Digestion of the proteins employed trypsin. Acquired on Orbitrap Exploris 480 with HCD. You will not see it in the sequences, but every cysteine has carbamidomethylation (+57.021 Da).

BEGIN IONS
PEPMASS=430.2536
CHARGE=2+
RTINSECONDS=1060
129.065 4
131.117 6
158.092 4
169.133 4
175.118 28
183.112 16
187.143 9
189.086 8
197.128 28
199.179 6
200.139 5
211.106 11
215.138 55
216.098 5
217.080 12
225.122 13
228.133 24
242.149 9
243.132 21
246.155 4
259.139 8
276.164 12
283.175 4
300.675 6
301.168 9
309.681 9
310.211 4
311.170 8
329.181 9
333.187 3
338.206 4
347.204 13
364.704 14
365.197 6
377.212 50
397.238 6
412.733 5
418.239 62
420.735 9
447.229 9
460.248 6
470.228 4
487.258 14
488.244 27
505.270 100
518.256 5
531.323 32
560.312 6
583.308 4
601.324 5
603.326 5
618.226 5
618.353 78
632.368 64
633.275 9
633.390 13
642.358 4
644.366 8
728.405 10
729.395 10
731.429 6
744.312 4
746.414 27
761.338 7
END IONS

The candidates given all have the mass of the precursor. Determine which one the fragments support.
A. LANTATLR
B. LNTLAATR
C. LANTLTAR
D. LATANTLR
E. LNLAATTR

B; LNTLAATR.

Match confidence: 99%
Explained peaks: y1-NH3 (158.092), y1 (175.118), a2 (200.139), b2-NH3 (211.106), b2 (228.133), y2-NH3 (259.139), y2 (276.164), b3-H2O (311.170), b3 (329.181), y3 (347.204), y7-H2O++ (364.704), y7-NH3++ (365.197), y4 (418.239), y5 (531.323), y6 (632.368), y7-H2O (728.405), y7 (746.414)